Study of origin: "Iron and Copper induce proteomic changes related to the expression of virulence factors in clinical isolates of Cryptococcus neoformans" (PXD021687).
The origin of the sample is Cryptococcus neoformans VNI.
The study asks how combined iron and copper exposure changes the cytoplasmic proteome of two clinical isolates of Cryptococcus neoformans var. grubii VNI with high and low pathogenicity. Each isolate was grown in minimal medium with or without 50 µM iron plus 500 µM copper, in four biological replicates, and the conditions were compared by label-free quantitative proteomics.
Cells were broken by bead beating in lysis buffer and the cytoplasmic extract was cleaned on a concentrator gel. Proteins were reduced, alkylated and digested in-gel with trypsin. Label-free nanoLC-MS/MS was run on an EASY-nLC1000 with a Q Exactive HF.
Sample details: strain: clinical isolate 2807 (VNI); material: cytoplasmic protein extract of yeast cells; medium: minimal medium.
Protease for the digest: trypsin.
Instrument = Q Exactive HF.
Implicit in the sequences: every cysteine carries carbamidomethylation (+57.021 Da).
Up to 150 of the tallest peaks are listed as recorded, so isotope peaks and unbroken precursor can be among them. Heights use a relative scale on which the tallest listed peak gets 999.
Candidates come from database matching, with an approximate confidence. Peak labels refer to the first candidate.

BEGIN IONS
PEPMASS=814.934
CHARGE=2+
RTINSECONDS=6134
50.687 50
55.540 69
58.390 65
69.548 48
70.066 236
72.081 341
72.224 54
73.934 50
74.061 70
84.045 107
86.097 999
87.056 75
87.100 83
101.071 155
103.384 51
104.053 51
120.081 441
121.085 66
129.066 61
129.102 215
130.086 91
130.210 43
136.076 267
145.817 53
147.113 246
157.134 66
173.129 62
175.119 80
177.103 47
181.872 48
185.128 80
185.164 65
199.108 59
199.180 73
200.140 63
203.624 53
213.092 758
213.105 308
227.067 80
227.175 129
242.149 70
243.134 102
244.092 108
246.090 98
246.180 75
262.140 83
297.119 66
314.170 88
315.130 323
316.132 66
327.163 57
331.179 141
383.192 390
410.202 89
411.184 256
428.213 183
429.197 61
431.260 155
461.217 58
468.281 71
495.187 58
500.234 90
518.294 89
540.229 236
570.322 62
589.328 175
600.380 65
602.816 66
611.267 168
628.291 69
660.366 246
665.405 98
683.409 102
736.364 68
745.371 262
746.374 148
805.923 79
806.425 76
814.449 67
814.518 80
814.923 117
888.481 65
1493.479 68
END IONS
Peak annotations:
* 147.113 = y1+
* 246.180 = y2+
* 431.260 = y4+
* 518.294 = y5+
* 589.328 = y6+
* 660.366 = y7+
* 888.481 = y9+
* 244.092 = b2+
* 315.130 = b3+
* 428.213 = b4+
* 628.291 = b6+
* 129.102 = y1-H2O+
* 130.086 = y1-NH3+
* 227.067 = b2-NH3+
* 297.119 = b3-H2O+
* 410.202 = b4-H2O+
* 411.184 = b4-NH3+
* 540.229 = b5-NH3+
* 611.267 = b6-NH3+
* 101.071 = a1+
* 805.923 = prec-H2O++
* 814.923 = prec++
* 157.134 = internal-AI-CO
* 185.128 = internal-AI
* 243.134 = internal-IE
* 314.170 = internal-AIE
* 429.197 = internal-DAIE
* 72.081 = immonium V
* 84.045 = immonium E-H2O
* 86.097 = immonium L/I
* 87.100 = immonium L/I iso1
* 316.132 = b3+ iso1
* 806.425 = prec-H2O++ iso1
Candidates, best first:
1) QDAIEALDIAASGQVK - 90%
Formula: C69H117N19O26 | Theoretical neutral mass: 1627.8417 Da | Intensity explained: 48% | Cleavages seen: 11 of 15 | Protein: alcohol dehydrogenase (CNAG_07745, J9VTL4) | Location: 373-388